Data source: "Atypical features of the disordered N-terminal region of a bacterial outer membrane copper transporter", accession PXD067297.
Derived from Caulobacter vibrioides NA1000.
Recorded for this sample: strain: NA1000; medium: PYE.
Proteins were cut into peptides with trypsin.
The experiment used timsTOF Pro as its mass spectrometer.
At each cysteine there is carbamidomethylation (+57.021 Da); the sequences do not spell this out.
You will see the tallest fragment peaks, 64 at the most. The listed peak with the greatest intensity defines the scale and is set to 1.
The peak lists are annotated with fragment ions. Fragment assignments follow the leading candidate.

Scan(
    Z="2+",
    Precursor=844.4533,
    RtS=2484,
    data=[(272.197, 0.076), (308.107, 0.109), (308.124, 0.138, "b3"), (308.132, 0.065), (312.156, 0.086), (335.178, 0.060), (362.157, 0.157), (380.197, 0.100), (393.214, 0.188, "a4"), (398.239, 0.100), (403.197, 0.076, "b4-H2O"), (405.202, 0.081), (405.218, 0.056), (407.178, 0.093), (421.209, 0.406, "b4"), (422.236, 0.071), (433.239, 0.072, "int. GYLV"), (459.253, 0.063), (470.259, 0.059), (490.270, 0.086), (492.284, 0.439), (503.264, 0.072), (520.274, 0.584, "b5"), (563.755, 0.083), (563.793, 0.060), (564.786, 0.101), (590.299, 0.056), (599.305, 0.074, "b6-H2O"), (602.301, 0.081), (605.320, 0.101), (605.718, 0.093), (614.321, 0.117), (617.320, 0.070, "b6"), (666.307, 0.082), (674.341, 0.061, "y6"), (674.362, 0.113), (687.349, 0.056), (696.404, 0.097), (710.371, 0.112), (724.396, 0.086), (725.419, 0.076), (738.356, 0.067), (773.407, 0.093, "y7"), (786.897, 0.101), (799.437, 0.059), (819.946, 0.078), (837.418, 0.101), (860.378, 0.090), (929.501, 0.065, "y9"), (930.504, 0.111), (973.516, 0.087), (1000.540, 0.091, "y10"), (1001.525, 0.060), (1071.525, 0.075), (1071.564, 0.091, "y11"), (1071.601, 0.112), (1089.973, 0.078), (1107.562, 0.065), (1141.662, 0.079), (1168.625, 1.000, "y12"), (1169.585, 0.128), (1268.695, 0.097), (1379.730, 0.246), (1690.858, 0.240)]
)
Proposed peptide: SGYLVPAAGVVEVN(deam)GVR (90%)
Calculated monoisotopic mass: 1686.8941 Da
Precursor error: -1.2 ppm
Intensity explained: 38%
Cleavages seen: 8 of 16
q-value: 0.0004
Residues the ladder does not order: S1-Y3, G9-V10, E12-R17